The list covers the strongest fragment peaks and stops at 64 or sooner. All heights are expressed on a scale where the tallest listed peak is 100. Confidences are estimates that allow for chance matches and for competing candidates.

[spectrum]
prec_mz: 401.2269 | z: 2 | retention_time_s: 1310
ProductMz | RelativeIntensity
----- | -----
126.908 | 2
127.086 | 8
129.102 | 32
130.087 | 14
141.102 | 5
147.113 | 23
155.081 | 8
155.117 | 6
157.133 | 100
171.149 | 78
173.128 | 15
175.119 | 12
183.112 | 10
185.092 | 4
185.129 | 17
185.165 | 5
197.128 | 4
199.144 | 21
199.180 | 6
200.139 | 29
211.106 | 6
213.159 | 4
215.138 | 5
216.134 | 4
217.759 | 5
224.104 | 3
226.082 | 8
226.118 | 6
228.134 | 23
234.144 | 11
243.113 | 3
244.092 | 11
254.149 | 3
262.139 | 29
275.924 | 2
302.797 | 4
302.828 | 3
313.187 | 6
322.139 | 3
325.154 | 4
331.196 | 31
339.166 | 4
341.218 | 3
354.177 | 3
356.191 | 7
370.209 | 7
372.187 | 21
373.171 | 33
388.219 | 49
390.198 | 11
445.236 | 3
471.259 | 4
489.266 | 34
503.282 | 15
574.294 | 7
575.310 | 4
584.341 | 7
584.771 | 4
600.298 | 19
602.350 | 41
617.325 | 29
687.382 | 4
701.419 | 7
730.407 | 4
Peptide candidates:
1. ALNLQDK, probability 99%
Monoisotopic mass: 800.4392 Da
Intensity explained: 40%
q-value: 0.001
Source protein: Large ribosomal subunit protein uL10 (rplJ, B4EYV1)
Residues: 2-8
Organism: Proteus mirabilis
Precursor neutral mass: 800.439 Da
Order taken from the database: none
Ion assignments: 157.13 is a2; 373.17 is y3-NH3; 129.10 is y1-H2O; 262.14 is y2; 617.33 is y5; 147.11 is y1; 372.19 is y3-H2O; 600.30 is y5-NH3; 185.13 is b2; 503.28 is y4; 130.09 is y1-NH3; 390.20 is y3; 356.19 is int NLQ; 730.41 is y6; 341.22 is int LNL
Likely interfering peptide: VVLTGPSK (2+, m/z 400.75): 199.14 is b2; 234.14 is y2; 331.20 is y3; 388.22 is y4; 489.27 is y5; 602.35 is y6; 701.42 is y7

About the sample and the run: Organisms in this study: Candida albicans and Proteus mirabilis HI4320. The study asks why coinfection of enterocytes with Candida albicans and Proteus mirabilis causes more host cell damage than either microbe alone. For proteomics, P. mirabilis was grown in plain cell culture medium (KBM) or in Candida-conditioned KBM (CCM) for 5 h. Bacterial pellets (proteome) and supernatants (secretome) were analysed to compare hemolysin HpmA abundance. Sample details: strain: HI4320; medium: KBM cell culture medium; treatment: none (unconditioned medium); time: 5 h. The digesting enzyme was trypsin. The spectra were recorded on Q Exactive HF.